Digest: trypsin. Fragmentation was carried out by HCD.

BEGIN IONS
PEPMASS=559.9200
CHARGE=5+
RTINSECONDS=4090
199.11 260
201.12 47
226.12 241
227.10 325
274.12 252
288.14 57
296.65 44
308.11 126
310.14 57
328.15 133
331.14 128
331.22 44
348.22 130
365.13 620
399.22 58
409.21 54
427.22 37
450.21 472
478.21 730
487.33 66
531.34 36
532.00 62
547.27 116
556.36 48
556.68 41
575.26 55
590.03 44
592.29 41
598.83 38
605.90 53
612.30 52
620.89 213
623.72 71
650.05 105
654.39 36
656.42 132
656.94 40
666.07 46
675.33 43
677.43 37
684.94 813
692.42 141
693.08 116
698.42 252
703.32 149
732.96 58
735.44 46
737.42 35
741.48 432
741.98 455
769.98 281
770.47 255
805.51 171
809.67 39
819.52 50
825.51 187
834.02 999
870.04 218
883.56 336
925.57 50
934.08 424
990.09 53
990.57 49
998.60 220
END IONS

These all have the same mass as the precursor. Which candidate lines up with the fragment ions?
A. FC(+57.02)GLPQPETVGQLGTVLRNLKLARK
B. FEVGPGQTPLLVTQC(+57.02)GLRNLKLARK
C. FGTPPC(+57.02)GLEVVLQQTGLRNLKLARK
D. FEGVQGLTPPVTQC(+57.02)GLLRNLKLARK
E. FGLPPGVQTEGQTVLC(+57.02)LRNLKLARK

Choice A (FC(+57.02)GLPQPETVGQLGTVLRNLKLARK). Matched b and y ions per candidate: 18 for A, 2 for B, 2 for C, 2 for D and 2 for E.

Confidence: 0.99
Peak assignments: internal-PE-CO 199.11, internal-TV 201.12, internal-PQ 226.12, internal-PE 227.10, b2 308.11, internal-PET-H2O 310.14, internal-PET 328.15, internal-C(+57.02)GL 331.14, b3 365.13, internal-PETV 427.22, a4 450.21, b4 478.21, y4 487.33, a5 547.27, y9²⁺ 556.36, b5 575.26, y10²⁺ 605.90, internal-PETVGQ 612.30, y11²⁺ 656.42, y18³⁺ 666.07, a6 675.33, y12²⁺ 684.94, y19³⁺ 698.42, b6 703.32, y13-NH3²⁺ 732.96, y13²⁺ 741.48, y13²⁺ M+1 741.98, y14²⁺ 805.51, y15-NH3²⁺ 825.51, y15²⁺ 834.02, y16²⁺ 883.56, y17-NH3²⁺ 925.57, y17²⁺ 934.08, y18-NH3²⁺ 990.09, y18²⁺ 998.60